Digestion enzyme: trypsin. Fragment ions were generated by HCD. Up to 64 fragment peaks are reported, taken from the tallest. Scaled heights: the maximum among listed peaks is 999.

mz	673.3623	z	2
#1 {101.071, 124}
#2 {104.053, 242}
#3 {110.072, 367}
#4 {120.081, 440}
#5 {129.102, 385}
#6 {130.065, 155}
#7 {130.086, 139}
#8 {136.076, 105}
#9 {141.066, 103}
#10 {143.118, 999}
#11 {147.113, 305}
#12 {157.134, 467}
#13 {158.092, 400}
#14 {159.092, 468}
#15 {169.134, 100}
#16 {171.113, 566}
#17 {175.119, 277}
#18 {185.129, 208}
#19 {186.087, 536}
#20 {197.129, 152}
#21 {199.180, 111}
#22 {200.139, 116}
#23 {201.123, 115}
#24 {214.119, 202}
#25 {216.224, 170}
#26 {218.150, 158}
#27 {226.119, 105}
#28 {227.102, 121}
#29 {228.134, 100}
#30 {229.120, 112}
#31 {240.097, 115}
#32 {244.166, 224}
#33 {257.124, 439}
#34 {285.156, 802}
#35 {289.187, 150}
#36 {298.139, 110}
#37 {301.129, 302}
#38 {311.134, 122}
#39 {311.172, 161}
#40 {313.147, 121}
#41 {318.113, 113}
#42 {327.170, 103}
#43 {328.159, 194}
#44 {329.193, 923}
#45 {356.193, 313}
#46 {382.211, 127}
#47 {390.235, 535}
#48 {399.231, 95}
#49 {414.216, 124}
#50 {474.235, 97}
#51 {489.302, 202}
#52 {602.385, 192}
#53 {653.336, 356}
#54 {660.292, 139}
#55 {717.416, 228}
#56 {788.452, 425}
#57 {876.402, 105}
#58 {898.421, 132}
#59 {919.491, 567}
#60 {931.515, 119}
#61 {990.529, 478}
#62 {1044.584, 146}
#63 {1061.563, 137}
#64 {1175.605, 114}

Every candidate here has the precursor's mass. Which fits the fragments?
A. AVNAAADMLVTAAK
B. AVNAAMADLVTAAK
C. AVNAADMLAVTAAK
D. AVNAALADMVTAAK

Option: B; peptide: AVNAAMADLVTAAK.

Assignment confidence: near certain, 99%
Labelled peaks:
mz,ion
147.11,y1+
218.15,y2+
289.19,y3+
390.24,y4+
489.30,y5+
602.39,y6+
717.42,y7+
788.45,y8+
919.49,y9+
990.53,y10+
1061.56,y11+
1175.61,y12+
171.11,b2+
285.16,b3+
356.19,b4+
129.10,y1-H2O+
130.09,y1-NH3+
200.14,y2-H2O+
201.12,y2-NH3+
143.12,a2+
158.09,internal NA-CO
186.09,internal NA
214.12,internal VN
229.12,internal DL
257.12,internal NAA
318.11,internal MAD
104.05,imm(M)